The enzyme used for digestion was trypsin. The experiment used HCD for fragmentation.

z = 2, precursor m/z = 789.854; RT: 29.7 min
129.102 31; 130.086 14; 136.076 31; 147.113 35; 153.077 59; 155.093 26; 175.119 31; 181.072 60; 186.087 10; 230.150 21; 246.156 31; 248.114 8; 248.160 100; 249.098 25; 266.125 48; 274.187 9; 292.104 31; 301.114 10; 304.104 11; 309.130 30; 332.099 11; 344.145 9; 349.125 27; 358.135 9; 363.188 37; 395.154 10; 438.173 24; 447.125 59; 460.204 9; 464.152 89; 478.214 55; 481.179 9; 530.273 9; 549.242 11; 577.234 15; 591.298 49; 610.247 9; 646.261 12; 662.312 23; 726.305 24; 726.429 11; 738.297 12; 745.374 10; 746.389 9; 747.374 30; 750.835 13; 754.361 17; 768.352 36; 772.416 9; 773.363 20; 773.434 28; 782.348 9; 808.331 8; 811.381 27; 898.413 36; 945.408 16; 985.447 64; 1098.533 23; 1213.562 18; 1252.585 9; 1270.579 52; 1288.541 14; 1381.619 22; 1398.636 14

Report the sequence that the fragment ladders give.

Given a precursor m/z of 789.854 and a charge of 2+, the neutral mass equals 1577.693 Da.

y ladder, starting at 19.018 for water plus a proton, read from the C-terminus:
y1 147.113: +128.095 = K
y2 248.160: +101.047 = T
y3 363.188: +115.028 = D
y4 478.214: +115.026 = D
y5 591.298: +113.084 = L/I
y6 754.361: +163.063 = Y
y7 811.381: +57.020 = G
y8 898.413: +87.032 = S
y9 985.447: +87.034 = S
y10 1098.533: +113.086 = L/I
y11 1213.562: +115.029 = D
y12 1270.579: +57.017 = G
y13 1398.636: +128.057 = Q
Beyond the last y ion, up to the whole peptide (MH+): 180.06 = H with the terminal +43.01

b ladder as read from the N-terminus, with a proton (1.007) as the base:
b1 181.072: +180.065 = H with the terminal +43.01
b2 309.130: +128.058 = Q
b4 481.179: +172.049 = a gap consistent with D + G

So the match is [Carbamyl]-HQGDLSSGYLDDTK, and its mass works out to 1577.696 Da. The ladders do not distinguish L from I.

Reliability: confident, 99%
Peak labels: 147.11 = y1, 248.16 = y2, 363.19 = y3, 478.21 = y4, 591.30 = y5, 754.36 = y6, 811.38 = y7, 898.41 = y8, 985.45 = y9, 1098.53 = y10, 1213.56 = y11, 1270.58 = y12, 1398.64 = y13, 181.07 = b1, 309.13 = b2, 481.18 = b4, 129.10 = y1-H2O, 130.09 = y1-NH3, 230.15 = y2-H2O, 460.20 = y4-H2O, 1381.62 = y13-NH3, 292.10 = b2-NH3, 349.13 = b3-NH3, 464.15 = b4-NH3, 577.23 = b5-NH3, 153.08 = a1, 186.09 = QG internal, 301.11 = QGD internal, 344.15 = LDD internal, 395.15 = SSGY internal, 136.08 = Y immonium